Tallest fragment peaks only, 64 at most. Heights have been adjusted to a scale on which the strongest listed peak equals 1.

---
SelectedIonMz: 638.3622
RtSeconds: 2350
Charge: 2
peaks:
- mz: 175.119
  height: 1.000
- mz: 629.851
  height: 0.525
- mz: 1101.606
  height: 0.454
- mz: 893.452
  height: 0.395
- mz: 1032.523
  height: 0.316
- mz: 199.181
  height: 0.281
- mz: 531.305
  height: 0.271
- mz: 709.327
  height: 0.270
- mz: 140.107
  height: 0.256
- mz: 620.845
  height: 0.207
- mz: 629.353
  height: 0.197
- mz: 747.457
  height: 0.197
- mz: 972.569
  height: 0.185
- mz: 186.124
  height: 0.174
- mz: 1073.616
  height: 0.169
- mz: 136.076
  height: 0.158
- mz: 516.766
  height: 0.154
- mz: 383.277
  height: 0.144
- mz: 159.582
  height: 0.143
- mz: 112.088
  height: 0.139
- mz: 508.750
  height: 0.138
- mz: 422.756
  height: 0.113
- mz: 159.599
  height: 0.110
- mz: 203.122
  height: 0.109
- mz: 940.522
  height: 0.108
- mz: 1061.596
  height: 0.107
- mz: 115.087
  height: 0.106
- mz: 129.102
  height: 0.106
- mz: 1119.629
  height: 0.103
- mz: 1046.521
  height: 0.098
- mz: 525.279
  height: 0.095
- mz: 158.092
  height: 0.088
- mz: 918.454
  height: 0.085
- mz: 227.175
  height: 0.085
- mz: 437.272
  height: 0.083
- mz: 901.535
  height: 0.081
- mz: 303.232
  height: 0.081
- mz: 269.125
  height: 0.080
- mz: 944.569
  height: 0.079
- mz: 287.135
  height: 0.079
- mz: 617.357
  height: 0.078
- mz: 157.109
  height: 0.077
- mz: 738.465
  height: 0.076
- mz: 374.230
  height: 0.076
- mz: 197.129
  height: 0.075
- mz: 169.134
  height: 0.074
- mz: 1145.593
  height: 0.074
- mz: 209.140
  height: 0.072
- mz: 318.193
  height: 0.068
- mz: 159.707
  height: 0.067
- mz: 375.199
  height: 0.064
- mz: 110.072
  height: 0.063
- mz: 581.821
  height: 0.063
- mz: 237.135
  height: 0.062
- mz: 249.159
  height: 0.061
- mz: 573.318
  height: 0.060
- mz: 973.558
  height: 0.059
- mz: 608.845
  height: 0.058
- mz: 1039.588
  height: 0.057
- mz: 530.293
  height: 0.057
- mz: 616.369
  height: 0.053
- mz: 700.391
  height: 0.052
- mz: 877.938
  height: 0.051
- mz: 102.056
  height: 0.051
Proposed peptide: LLRK[Propionyl]GNYAER
P(correct): 0.90
Molecular formula: C56H94N18O16
Calculated mass: 1274.7095 Da
Precursor error: +0.3 ppm
Matched intensity: 57%
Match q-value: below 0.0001
Interpreted peaks:
102.06: imm(E)
112.09: imm(R-NH3)
136.08: imm(Y)
157.11: y1-H2O
158.09: y1-NH3
175.12: y1
199.18: a2
227.18: b2
287.14: y2-NH3
375.20: y3
383.28: b3
516.77: y8-NH3++
525.28: y8++
581.82: y9++
629.35: p-H2O++
629.85: p-NH3++
709.33: y6
738.47: b6
893.45: y7
901.54: b7
944.57: a8
972.57: b8
1032.52: y8-NH3
1073.62: a9
1101.61: b9

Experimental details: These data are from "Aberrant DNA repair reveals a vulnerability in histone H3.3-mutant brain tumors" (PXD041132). Taxon: Homo sapiens. Sample details: strain: U2OS; material: cells (histone gel bands from total extract). Digested with trypsin. Mass spectrometer Q Exactive HF, fragmentation HCD.